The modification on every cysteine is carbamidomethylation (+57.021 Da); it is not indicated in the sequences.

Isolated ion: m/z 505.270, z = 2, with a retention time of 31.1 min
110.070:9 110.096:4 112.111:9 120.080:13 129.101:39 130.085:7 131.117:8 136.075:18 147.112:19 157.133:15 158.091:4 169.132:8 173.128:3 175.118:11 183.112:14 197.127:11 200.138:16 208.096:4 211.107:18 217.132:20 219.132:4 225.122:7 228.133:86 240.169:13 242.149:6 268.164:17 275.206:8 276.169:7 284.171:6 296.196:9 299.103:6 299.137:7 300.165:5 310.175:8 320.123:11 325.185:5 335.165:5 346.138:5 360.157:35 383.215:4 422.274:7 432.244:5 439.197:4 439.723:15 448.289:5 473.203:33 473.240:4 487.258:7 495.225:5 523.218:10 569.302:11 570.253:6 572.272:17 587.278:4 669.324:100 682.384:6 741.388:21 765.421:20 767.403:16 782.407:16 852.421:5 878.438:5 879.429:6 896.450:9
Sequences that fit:
1) LNIPVM[Dioxidation]YK (0.90)
Modified residues: dioxidation on M6
Molecular formula: C46H76N10O13S
Calculated monoisotopic mass: 1008.5314 Da
Explained intensity: 56%
Cleavages seen: 7 of 7
Source protein: Phospholipase/Carboxylesterase (Fjoh_2447, A5FH45)
Location: 185-192
Stretches of unproven order: none
Fragment annotation:
- y5, 669.324
- b2, 228.133
- y1-H2O, 129.101
- PVM[Dioxidation] internal, 360.157
- y3, 473.203
- y1, 147.112
- b2-NH3, 211.107
- Y immonium, 136.075
- y4, 572.272
- a2, 200.138
- y6, 782.407
- PV internal, 197.127
- PVM[Dioxidation]Y internal, 523.218
- y7, 896.450
- y2, 310.175
- PV-CO internal, 169.132
- y1-NH3, 130.085
- y7-NH3, 879.429
- y5++, 335.165
- NIP internal, 325.185
- IPVM[Dioxidation] internal, 473.240

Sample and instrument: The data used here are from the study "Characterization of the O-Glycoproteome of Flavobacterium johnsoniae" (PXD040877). Organism of origin: Flavobacterium johnsoniae UW101. Conditions of this sample: strain: UW101; material: soluble fraction; extract: SDS-PAGE gel bands, trypsin digest. The digest was prepared with trypsin. Spectrometer: Orbitrap Fusion Lumos.